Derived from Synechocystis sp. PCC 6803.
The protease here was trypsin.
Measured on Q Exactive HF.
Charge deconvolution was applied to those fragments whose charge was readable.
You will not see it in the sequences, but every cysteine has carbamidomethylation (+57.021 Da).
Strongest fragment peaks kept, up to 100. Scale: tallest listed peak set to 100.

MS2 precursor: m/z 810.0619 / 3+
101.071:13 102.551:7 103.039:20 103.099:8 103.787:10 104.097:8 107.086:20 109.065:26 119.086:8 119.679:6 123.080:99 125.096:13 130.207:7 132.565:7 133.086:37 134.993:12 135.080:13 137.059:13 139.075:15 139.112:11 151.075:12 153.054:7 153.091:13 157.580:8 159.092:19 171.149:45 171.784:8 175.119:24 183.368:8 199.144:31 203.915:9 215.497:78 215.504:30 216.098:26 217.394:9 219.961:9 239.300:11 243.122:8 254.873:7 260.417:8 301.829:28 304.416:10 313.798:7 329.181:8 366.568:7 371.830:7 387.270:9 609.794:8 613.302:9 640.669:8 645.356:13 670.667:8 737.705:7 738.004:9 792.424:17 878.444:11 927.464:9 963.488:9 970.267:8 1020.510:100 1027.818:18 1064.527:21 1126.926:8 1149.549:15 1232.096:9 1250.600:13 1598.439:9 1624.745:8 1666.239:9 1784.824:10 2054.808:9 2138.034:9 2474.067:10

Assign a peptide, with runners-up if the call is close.
VVQGSAHQAWNTEGGNFEELVR
Reliability: 0.99

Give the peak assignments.
y1 = 175.12, y3 = 387.27, y5 = 645.36, y6 = 792.42, y8 = 963.49, y9 = 1020.51, y10 = 1149.55, y11 = 1250.60, b2 = 199.14, b9 = 878.44, b10 = 1064.53, a2 = 171.15, int GSA = 216.10, imm Q = 101.07, imm W = 159.09